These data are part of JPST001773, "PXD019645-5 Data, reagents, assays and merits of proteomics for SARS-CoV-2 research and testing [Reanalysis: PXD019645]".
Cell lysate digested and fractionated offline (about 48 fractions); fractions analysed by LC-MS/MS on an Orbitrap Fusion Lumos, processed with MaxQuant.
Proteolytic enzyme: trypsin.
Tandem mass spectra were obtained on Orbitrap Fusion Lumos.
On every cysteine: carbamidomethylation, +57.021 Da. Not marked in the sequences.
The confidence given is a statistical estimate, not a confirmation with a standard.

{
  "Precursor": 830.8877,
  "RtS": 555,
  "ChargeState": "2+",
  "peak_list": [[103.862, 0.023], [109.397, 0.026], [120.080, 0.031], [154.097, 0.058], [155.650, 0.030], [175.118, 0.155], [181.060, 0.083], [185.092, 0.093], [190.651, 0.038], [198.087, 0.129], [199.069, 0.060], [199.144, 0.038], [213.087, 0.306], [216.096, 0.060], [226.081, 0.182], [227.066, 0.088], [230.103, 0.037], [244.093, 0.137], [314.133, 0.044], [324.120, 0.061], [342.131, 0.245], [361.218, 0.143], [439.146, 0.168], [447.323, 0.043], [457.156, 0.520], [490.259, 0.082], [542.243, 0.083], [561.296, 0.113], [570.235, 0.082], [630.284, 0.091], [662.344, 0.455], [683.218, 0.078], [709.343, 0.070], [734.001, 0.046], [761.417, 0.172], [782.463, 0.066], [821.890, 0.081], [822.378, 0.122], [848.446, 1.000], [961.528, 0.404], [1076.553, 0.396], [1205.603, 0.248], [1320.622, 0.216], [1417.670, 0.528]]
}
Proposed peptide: QDPDEDISVTAESVR (99%)
Elemental formula: C67H109N19O30; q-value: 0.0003; Measured neutral mass: 1659.761 Da; Order not shown by the fragments: Q1-D2, S13-V14
Identified fragments:
* 175.118 = y1
* 361.218 = y3
* 490.259 = y4
* 561.296 = y5
* 662.344 = y6
* 761.417 = y7
* 848.446 = y8
* 961.528 = y9
* 1076.553 = y10
* 1205.603 = y11
* 1320.622 = y12
* 1417.670 = y13
* 709.343 = y13++
* 244.093 = b2
* 226.081 = b2-H2O
* 227.066 = b2-NH3
* 324.120 = b3-NH3
* 439.146 = b4-NH3
* 683.218 = b6-NH3
* 216.096 = a2
* 822.378 = precursor-NH3++
* 185.092 = internal DP-CO
* 213.087 = internal DP
* 342.131 = internal PDE
* 457.156 = internal DPDE
* 570.235 = internal PDEDI